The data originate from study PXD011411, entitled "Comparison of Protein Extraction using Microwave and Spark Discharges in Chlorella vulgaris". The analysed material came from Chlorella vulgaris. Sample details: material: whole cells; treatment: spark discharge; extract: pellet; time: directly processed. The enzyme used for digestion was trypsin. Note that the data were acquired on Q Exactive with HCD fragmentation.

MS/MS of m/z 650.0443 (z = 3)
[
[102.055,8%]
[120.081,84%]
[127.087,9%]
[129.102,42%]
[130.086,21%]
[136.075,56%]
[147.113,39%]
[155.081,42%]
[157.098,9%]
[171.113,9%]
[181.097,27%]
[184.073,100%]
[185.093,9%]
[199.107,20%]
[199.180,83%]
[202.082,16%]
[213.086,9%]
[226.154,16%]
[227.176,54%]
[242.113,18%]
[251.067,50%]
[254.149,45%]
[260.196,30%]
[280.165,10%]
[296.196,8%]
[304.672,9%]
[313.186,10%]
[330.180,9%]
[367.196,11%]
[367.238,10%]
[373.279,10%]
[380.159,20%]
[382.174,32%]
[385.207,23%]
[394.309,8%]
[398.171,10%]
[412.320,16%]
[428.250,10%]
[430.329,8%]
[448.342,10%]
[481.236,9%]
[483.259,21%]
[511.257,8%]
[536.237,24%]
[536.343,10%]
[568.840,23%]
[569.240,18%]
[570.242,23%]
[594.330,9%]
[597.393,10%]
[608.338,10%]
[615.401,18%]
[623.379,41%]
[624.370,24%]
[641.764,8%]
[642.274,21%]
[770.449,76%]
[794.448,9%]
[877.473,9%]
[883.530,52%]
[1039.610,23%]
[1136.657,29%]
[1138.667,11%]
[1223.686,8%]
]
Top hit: IISNPTVSPGVIFSYILK (99%)
Formula: C93H150N20O25 | Bonds covered: 12 of 17 | Residues whose order the peaks leave open: S3-N4, P5-V7, G10-V11
Fragment ions:
- 120.081: imm F
- 127.087: PG-CO internal
- 129.102: y1-H2O
- 130.086: y1-NH3
- 136.075: imm Y
- 147.113: y1
- 155.081: PG internal
- 157.098: GV internal
- 171.113: PT-CO internal
- 181.097: PT-H2O internal
- 184.073: SN-H2O internal
- 185.093: SP internal
- 199.107: PT internal
- 199.180: a2
- 202.082: SN internal
- 227.176: b2
- 242.113: SPG internal
- 254.149: PGV internal
- 260.196: y2
- 296.196: b3-H2O
- 373.279: y3
- 380.159: FSY-H2O internal
- 385.207: PTVS internal
- 398.171: FSY internal
- 428.250: b4
- 511.257: IFSY internal
- 536.343: y4
- 568.840: y10^2+
- 608.338: b6-H2O
- 623.379: y5
- 770.449: y6
- 794.448: b8-H2O
- 883.530: y7
- 1039.610: y9
- 1136.657: y10
- 1223.686: y11